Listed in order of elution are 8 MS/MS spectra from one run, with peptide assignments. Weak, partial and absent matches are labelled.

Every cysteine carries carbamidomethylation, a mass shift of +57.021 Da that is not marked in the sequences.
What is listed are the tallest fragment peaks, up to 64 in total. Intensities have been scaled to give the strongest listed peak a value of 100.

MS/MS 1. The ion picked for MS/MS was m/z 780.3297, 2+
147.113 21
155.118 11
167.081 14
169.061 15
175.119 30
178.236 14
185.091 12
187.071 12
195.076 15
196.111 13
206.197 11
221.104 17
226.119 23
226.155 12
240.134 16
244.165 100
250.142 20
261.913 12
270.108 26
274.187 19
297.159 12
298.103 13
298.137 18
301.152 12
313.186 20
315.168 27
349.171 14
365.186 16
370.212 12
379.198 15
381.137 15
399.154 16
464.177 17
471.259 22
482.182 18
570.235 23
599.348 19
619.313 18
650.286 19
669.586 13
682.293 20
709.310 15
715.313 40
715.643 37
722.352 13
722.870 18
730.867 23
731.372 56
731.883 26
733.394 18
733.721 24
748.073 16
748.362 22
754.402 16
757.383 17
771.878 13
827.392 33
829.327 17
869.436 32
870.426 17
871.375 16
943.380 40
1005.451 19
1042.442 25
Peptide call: EGETTVNTETSS[Phospho]PK
Estimated probability: 0.95
Runners-up: none
Ions assigned:
147.113 21 y1
155.118 11 unknown
167.081 14 unknown
169.061 15 b2-H2O
175.119 30 unknown
178.236 14 unknown
185.091 12 unknown
187.071 12 b2
195.076 15 unknown
196.111 13 unknown
206.197 11 unknown
221.104 17 unknown
226.119 23 unknown
226.155 12 y2-H2O
240.134 16 unknown
244.165 100 y2
250.142 20 unknown
261.913 12 unknown
270.108 26 unknown
274.187 19 unknown
297.159 12 unknown
298.103 13 b3-H2O
298.137 18 unknown
301.152 12 unknown
313.186 20 y3-H3PO4
315.168 27 TVN internal
349.171 14 unknown
365.186 16 unknown
370.212 12 unknown
379.198 15 unknown
381.137 15 unknown
399.154 16 b4-H2O
464.177 17 unknown
471.259 22 unknown
482.182 18 unknown
570.235 23 unknown
599.348 19 unknown
619.313 18 unknown
650.286 19 unknown
669.586 13 unknown
682.293 20 unknown
709.310 15 unknown
715.313 40 unknown
715.643 37 unknown
722.352 13 unknown
722.870 18 unknown
730.867 23 unknown
731.372 56 unknown
731.883 26 unknown
733.394 18 unknown
733.721 24 unknown
748.073 16 unknown
748.362 22 unknown
754.402 16 unknown
757.383 17 unknown
771.878 13 unknown
827.392 33 unknown
829.327 17 y7
869.436 32 unknown
870.426 17 unknown
871.375 16 unknown
943.380 40 y8
1005.451 19 unknown
1042.442 25 y9

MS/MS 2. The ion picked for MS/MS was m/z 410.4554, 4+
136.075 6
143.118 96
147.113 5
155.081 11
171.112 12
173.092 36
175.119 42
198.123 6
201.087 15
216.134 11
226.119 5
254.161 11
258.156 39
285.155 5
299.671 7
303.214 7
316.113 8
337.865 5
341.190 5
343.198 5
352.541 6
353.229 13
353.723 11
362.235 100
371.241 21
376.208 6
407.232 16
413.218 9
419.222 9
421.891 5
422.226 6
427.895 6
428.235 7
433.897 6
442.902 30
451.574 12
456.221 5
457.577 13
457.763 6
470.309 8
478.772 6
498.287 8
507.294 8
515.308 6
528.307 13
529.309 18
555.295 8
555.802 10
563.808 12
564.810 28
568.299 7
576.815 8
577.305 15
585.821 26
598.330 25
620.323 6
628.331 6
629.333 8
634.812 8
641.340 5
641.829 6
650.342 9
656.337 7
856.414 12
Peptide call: GLAEDVTRTT[Phospho]PSRR
Estimated probability: 0.65
Runners-up: GLAEDVT[Phospho]RTTPSRR, 0.20; GLAEDVTRT[Phospho]TPSRR, 0.10
Same sequence; the site is what is uncertain.
Ions assigned (first sequence):
136.075 6 unknown
143.118 96 a2
147.113 5 unknown
155.081 11 unknown
171.112 12 b2
173.092 36 unknown
175.119 42 y1
198.123 6 unknown
201.087 15 unknown
216.134 11 unknown
226.119 5 unknown
254.161 11 unknown
258.156 39 y4^2+
285.155 5 unknown
299.671 7 y5-H3PO4^2+
303.214 7 unknown
316.113 8 AED internal
337.865 5 unknown
341.190 5 unknown
343.198 5 unknown
352.541 6 unknown
353.229 13 unknown
353.723 11 unknown
362.235 100 unknown
371.241 21 unknown
376.208 6 unknown
407.232 16 unknown
413.218 9 unknown
419.222 9 unknown
421.891 5 unknown
422.226 6 unknown
427.895 6 unknown
428.235 7 unknown
433.897 6 unknown
442.902 30 unknown
451.574 12 unknown
456.221 5 unknown
457.577 13 unknown
457.763 6 unknown
470.309 8 unknown
478.772 6 y8-H3PO4^2+
498.287 8 y4-NH3
507.294 8 unknown
515.308 6 y4
528.307 13 y9-H3PO4^2+
529.309 18 unknown
555.295 8 unknown
555.802 10 unknown
563.808 12 unknown
564.810 28 unknown
568.299 7 y9-H2O^2+
576.815 8 unknown
577.305 15 y9^2+
585.821 26 y10-H3PO4^2+
598.330 25 unknown
620.323 6 unknown
628.331 6 unknown
629.333 8 unknown
634.812 8 y10^2+
641.340 5 unknown
641.829 6 unknown
650.342 9 y11-H3PO4^2+
656.337 7 unknown
856.414 12 unknown

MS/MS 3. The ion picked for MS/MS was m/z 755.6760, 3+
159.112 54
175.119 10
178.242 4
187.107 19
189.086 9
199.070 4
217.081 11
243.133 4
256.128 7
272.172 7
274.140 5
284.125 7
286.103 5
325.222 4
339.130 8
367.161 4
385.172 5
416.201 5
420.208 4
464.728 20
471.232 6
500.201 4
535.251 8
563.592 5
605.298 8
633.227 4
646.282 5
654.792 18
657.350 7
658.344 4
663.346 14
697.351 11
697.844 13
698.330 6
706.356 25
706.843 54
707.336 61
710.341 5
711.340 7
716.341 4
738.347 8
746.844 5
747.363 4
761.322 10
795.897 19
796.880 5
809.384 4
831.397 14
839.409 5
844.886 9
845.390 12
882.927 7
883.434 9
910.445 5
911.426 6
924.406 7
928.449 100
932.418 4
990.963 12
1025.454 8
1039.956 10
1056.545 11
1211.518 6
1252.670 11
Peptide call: SVSESSPGDS[Phospho]PVKPPEGSSGAAR
Estimated probability: 0.99
Runners-up: none
Ions assigned:
159.112 54 a2
175.119 10 y1
178.242 4 unknown
187.107 19 b2
189.086 9 SE-CO internal
199.070 4 SE-H2O internal
217.081 11 SE internal
243.133 4 unknown
256.128 7 b3-H2O
272.172 7 unknown
274.140 5 b3
284.125 7 PEG internal
286.103 5 unknown
325.222 4 PVK internal
339.130 8 unknown
367.161 4 unknown
385.172 5 b4-H2O
416.201 5 y9^2+
420.208 4 unknown
464.728 20 y10^2+
471.232 6 unknown
500.201 4 unknown
535.251 8 unknown
563.592 5 unknown
605.298 8 y7
633.227 4 PGDS[Phospho]PV internal
646.282 5 unknown
654.792 18 unknown
657.350 7 unknown
658.344 4 unknown
663.346 14 unknown
697.351 11 unknown
697.844 13 unknown
698.330 6 unknown
706.356 25 unknown
706.843 54 unknown
707.336 61 unknown
710.341 5 y14^2+
711.340 7 unknown
716.341 4 unknown
738.347 8 unknown
746.844 5 unknown
747.363 4 unknown
761.322 10 unknown
795.897 19 y17-H3PO4^2+
796.880 5 unknown
809.384 4 unknown
831.397 14 y9
839.409 5 y18-H3PO4^2+
844.886 9 y17^2+
845.390 12 y17^2+ 13C
882.927 7 y19-H3PO4^2+
883.434 9 y19-H3PO4^2+ 13C
910.445 5 y10-H2O
911.426 6 y10-NH3
924.406 7 unknown
928.449 100 y10
932.418 4 unknown
990.963 12 y21-H3PO4^2+
1025.454 8 unknown
1039.956 10 y21^2+
1056.545 11 y11
1211.518 6 unknown
1252.670 11 y13
Probable second peptide in the scan: DSPGETDAFGNSEGK/2 at m/z 755.82, with 420.208 -> y4, 738.347 -> y7, 809.384 -> y8, 924.406 -> y9, 1025.454 -> y10, 1211.518 -> y12

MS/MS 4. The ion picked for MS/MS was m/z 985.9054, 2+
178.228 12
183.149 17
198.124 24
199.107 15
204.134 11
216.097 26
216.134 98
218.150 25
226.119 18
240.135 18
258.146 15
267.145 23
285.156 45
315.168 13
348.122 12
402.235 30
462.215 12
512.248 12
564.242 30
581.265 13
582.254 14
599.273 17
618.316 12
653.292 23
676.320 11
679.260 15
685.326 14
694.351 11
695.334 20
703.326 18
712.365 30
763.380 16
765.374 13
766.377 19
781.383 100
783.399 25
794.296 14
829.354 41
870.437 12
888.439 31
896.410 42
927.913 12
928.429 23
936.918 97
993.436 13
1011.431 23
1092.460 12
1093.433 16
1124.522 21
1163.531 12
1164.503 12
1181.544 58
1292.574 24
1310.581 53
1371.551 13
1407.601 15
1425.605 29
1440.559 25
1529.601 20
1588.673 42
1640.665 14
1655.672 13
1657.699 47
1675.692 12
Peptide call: SKS[Phospho]YDEGLDDYREDAK
Estimated probability: 0.99
Runners-up: none
Ions assigned:
178.228 12 unknown
183.149 17 unknown
198.124 24 b2-H2O
199.107 15 b2-NH3
204.134 11 unknown
216.097 26 unknown
216.134 98 b2
218.150 25 y2
226.119 18 unknown
240.135 18 unknown
258.146 15 unknown
267.145 23 unknown
285.156 45 b3-H3PO4
315.168 13 y3-H2O
348.122 12 unknown
402.235 30 unknown
462.215 12 y4
512.248 12 unknown
564.242 30 DYRE internal
581.265 13 unknown
582.254 14 unknown
599.273 17 unknown
618.316 12 y5
653.292 23 unknown
676.320 11 unknown
679.260 15 unknown
685.326 14 unknown
694.351 11 unknown
695.334 20 unknown
703.326 18 unknown
712.365 30 unknown
763.380 16 y6-H2O
765.374 13 unknown
766.377 19 unknown
781.383 100 y6
783.399 25 unknown
794.296 14 unknown
829.354 41 y14-H3PO4^2+
870.437 12 unknown
888.439 31 unknown
896.410 42 y7
927.913 12 unknown
928.429 23 unknown
936.918 97 parent-H3PO4^2+
993.436 13 y8-H2O
1011.431 23 y8
1092.460 12 b10-H3PO4
1093.433 16 unknown
1124.522 21 y9
1163.531 12 y10-H2O
1164.503 12 y10-NH3
1181.544 58 y10
1292.574 24 y11-H2O
1310.581 53 y11
1371.551 13 unknown
1407.601 15 y12-H2O
1425.605 29 y12
1440.559 25 unknown
1529.601 20 unknown
1588.673 42 y13
1640.665 14 unknown
1655.672 13 b14-H3PO4
1657.699 47 y14-H3PO4
1675.692 12 unknown

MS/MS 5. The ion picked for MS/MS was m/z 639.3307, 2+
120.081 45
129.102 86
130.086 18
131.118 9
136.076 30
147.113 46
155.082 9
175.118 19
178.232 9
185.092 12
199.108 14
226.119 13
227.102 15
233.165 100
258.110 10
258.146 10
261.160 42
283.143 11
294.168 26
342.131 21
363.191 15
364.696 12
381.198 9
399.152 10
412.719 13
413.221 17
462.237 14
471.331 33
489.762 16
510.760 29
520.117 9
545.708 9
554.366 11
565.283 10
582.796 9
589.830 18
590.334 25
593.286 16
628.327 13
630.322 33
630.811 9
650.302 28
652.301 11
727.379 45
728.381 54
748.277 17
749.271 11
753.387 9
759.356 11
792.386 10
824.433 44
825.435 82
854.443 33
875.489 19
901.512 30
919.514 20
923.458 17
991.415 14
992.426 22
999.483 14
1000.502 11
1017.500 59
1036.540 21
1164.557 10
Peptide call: IFYTTT[Phospho]PVKK
Estimated probability: 0.90
Runners-up: IFYTT[Phospho]TPVKK, 0.10
Same sequence; the site is what is uncertain.
Ions assigned (first sequence):
120.081 45 immonium F
129.102 86 y1-H2O
130.086 18 y1-NH3
131.118 9 unknown
136.076 30 immonium Y
147.113 46 y1
155.082 9 unknown
175.118 19 unknown
178.232 9 unknown
185.092 12 unknown
199.108 14 unknown
226.119 13 unknown
227.102 15 unknown
233.165 100 a2
258.110 10 unknown
258.146 10 unknown
261.160 42 b2
283.143 11 unknown
294.168 26 unknown
342.131 21 unknown
363.191 15 unknown
364.696 12 unknown
381.198 9 unknown
399.152 10 unknown
412.719 13 unknown
413.221 17 unknown
462.237 14 unknown
471.331 33 y4
489.762 16 unknown
510.760 29 unknown
520.117 9 unknown
545.708 9 unknown
554.366 11 y5-H3PO4
565.283 10 unknown
582.796 9 y9^2+
589.830 18 unknown
590.334 25 parent-H3PO4^2+
593.286 16 unknown
628.327 13 unknown
630.322 33 parent-H2O^2+
630.811 9 parent-NH3^2+
650.302 28 unknown
652.301 11 unknown
727.379 45 unknown
728.381 54 unknown
748.277 17 unknown
749.271 11 unknown
753.387 9 y6
759.356 11 unknown
792.386 10 unknown
824.433 44 unknown
825.435 82 unknown
854.443 33 y7
875.489 19 unknown
901.512 30 unknown
919.514 20 y8-H3PO4
923.458 17 unknown
991.415 14 unknown
992.426 22 unknown
999.483 14 y8-H2O
1000.502 11 unknown
1017.500 59 y8
1036.540 21 unknown
1164.557 10 y9

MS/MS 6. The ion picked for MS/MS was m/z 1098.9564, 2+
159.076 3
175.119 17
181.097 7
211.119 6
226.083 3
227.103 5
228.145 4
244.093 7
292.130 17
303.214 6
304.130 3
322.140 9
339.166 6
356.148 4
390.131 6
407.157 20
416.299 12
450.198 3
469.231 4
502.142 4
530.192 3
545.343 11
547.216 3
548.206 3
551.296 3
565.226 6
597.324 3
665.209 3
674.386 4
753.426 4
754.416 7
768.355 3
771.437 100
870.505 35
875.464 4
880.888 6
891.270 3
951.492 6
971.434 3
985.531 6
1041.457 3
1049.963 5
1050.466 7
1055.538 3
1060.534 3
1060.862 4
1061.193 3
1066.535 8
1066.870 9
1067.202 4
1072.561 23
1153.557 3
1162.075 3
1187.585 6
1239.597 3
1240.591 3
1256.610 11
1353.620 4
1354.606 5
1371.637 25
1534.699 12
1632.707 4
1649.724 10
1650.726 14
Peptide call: SAYQDYDS[Phospho]DSDVPEELKR
Estimated probability: 0.99
Runners-up: none
Ions assigned:
159.076 3 b2
175.119 17 y1
181.097 7 unknown
211.119 6 unknown
226.083 3 unknown
227.103 5 PE internal
228.145 4 unknown
244.093 7 QD internal
292.130 17 YQ internal
303.214 6 y2
304.130 3 b3-H2O
322.140 9 b3
339.166 6 unknown
356.148 4 PEE internal
390.131 6 unknown
407.157 20 YQD internal
416.299 12 y3
450.198 3 b4
469.231 4 PEEL internal
502.142 4 unknown
530.192 3 unknown
545.343 11 y4
547.216 3 b5-H2O
548.206 3 b5-NH3
551.296 3 unknown
565.226 6 b5
597.324 3 PEELK internal
665.209 3 unknown
674.386 4 y5
753.426 4 y6-H2O
754.416 7 y6-NH3
768.355 3 unknown
771.437 100 y6
870.505 35 y7
875.464 4 unknown
880.888 6 unknown
891.270 3 unknown
951.492 6 unknown
971.434 3 unknown
985.531 6 y8
1041.457 3 unknown
1049.963 5 parent-H3PO4^2+
1050.466 7 parent-H3PO4^2+ 13C
1055.538 3 y9-NH3
1060.534 3 unknown
1060.862 4 unknown
1061.193 3 unknown
1066.535 8 unknown
1066.870 9 unknown
1067.202 4 unknown
1072.561 23 y9
1153.557 3 unknown
1162.075 3 unknown
1187.585 6 y10
1239.597 3 unknown
1240.591 3 unknown
1256.610 11 y11-H3PO4
1353.620 4 unknown
1354.606 5 unknown
1371.637 25 y12-H3PO4
1534.699 12 y13-H3PO4
1632.707 4 unknown
1649.724 10 y14-H3PO4
1650.726 14 y14-H3PO4 13C

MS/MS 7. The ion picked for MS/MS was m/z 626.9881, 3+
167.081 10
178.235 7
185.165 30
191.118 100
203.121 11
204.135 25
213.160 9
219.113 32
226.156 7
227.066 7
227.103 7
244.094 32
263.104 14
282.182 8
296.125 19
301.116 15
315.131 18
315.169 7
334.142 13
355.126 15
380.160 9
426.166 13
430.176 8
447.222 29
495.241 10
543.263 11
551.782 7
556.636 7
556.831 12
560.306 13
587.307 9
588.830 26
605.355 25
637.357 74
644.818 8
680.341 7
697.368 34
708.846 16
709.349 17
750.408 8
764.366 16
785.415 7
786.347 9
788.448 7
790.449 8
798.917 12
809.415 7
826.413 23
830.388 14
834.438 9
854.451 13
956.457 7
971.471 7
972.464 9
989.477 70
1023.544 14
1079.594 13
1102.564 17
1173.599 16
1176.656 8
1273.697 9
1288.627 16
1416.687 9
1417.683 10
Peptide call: LVS[Phospho]PEPPPKGFLVM[Oxidation]GSK
Estimated probability: 0.90
Runners-up: none
Ions assigned:
167.081 10 unknown
178.235 7 unknown
185.165 30 a2
191.118 100 unknown
203.121 11 unknown
204.135 25 unknown
213.160 9 b2
219.113 32 unknown
226.156 7 unknown
227.066 7 unknown
227.103 7 unknown
244.094 32 unknown
263.104 14 unknown
282.182 8 b3-H3PO4
296.125 19 unknown
301.116 15 unknown
315.131 18 unknown
315.169 7 unknown
334.142 13 unknown
355.126 15 unknown
380.160 9 b3
426.166 13 unknown
430.176 8 unknown
447.222 29 unknown
495.241 10 unknown
543.263 11 unknown
551.782 7 unknown
556.636 7 unknown
556.831 12 y11-CH4SO^2+
560.306 13 unknown
587.307 9 unknown
588.830 26 y11^2+
605.355 25 y12-CH4SO^2+
637.357 74 y12^2+
644.818 8 unknown
680.341 7 unknown
697.368 34 unknown
708.846 16 unknown
709.349 17 unknown
750.408 8 y14^2+
764.366 16 unknown
785.415 7 unknown
786.347 9 unknown
788.448 7 unknown
790.449 8 y8-CH4SO
798.917 12 unknown
809.415 7 unknown
826.413 23 unknown
830.388 14 unknown
834.438 9 unknown
854.451 13 y8
956.457 7 unknown
971.471 7 unknown
972.464 9 unknown
989.477 70 unknown
1023.544 14 unknown
1079.594 13 y10
1102.564 17 unknown
1173.599 16 unknown
1176.656 8 y11
1273.697 9 y12
1288.627 16 unknown
1416.687 9 unknown
1417.683 10 unknown

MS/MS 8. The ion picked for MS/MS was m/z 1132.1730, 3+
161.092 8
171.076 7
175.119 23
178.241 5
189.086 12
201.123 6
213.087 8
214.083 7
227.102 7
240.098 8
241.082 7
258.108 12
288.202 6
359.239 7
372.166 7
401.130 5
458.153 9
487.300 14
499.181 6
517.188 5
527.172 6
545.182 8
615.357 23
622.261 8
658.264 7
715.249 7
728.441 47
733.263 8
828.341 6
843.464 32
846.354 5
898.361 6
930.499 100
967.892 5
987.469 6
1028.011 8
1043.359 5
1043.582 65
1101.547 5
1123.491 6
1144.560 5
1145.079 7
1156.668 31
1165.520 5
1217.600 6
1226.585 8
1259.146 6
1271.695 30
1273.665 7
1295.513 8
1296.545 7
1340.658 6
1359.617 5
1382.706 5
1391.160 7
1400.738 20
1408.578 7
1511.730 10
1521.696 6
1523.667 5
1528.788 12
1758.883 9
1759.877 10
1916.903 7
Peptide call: TSSGS[Phospho]DTDIYSFHSATEQEDLLSDIQQAIR
Estimated probability: 0.40
Runners-up: TSSGSDT[Phospho]DIYSFHSATEQEDLLSDIQQAIR, 0.25; TSS[Phospho]GSDTDIYSFHSATEQEDLLSDIQQAIR, 0.25
Same sequence; the site is what is uncertain.
Ions assigned (first sequence):
161.092 8 a2
171.076 7 b2-H2O
175.119 23 y1
178.241 5 unknown
189.086 12 b2
201.123 6 LS internal
213.087 8 unknown
214.083 7 unknown
227.102 7 unknown
240.098 8 unknown
241.082 7 unknown
258.108 12 b3-H2O
288.202 6 y2
359.239 7 y3
372.166 7 SFH internal
401.130 5 unknown
458.153 9 unknown
487.300 14 y4
499.181 6 unknown
517.188 5 b6-H3PO4
527.172 6 unknown
545.182 8 unknown
615.357 23 y5
622.261 8 unknown
658.264 7 unknown
715.249 7 unknown
728.441 47 y6
733.263 8 b8-H3PO4
828.341 6 unknown
843.464 32 y7
846.354 5 b9-H3PO4
898.361 6 unknown
930.499 100 y8
967.892 5 unknown
987.469 6 unknown
1028.011 8 unknown
1043.359 5 unknown
1043.582 65 y9
1101.547 5 unknown
1123.491 6 unknown
1144.560 5 y20^2+
1145.079 7 unknown
1156.668 31 y10
1165.520 5 unknown
1217.600 6 unknown
1226.585 8 unknown
1259.146 6 unknown
1271.695 30 y11
1273.665 7 unknown
1295.513 8 unknown
1296.545 7 unknown
1340.658 6 unknown
1359.617 5 unknown
1382.706 5 unknown
1391.160 7 unknown
1400.738 20 y12
1408.578 7 unknown
1511.730 10 unknown
1521.696 6 unknown
1523.667 5 unknown
1528.788 12 y13
1758.883 9 y15
1759.877 10 y15 13C
1916.903 7 unknown

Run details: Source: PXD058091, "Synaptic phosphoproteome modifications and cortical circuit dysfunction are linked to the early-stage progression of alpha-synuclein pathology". Sample: Mus musculus. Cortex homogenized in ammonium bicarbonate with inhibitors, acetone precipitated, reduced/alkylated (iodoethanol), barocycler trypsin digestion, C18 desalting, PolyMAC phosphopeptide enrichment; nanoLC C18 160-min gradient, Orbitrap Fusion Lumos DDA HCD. Sample conditions: strain: C57; material: sensorimotor cortex homogenate; treatment: monomeric alpha-synuclein (control); time: 3 months post-injection; extract: phosphopeptide enrichment (PolyMAC). The protease here was trypsin. Fragmentation: HCD; instrument: Orbitrap Fusion Lumos.